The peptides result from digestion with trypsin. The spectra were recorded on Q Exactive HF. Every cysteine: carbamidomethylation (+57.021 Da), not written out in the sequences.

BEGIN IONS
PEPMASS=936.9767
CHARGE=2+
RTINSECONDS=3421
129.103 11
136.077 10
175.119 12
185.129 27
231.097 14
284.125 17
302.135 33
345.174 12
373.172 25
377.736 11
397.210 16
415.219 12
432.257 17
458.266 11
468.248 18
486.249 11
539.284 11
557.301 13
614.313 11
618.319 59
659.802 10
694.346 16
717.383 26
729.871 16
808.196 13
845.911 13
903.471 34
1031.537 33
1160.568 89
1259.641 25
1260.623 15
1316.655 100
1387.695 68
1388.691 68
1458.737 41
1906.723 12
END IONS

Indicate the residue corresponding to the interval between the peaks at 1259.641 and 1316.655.
The match is glycine (G): gap 57.014, residue mass 57.021.

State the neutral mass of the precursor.
Evaluating 2 × (m/z − 1.00728) gives 1871.939 Da.

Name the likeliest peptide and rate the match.
LATEAAGVEQWVGEKER
Estimated confidence: 99%

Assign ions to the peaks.
y1 +R at 175.119 | y3 +KE at 432.257 | y5 +GE at 618.319 | y6 +V at 717.383 | y7 +W at 903.471 | y8 +Q at 1031.537 | y9 +E at 1160.568 | y10 +V at 1259.641 | y11 +G at 1316.655 | y12 +A at 1387.695 | y12++ at 694.346 | y13 +A at 1458.737 | y13++ at 729.871 | b2 +LA at 185.129 | b4 +TE at 415.219 | b5 +A at 486.249 | b6 +A at 557.301 | b7 +G at 614.313 | b4-H2O at 397.210 | b5-H2O at 468.248 | b6-H2O at 539.284 | internal-TE at 231.097 | internal-ATE-H2O at 284.125 | internal-ATE at 302.135 | internal-ATEA at 373.172 | y12 13C at 1388.691

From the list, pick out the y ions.
y1, y3, y5, y6, y7, y8, y9, y10, y11, y12 and y13.

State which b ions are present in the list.
b2, b4, b5, b6 and b7.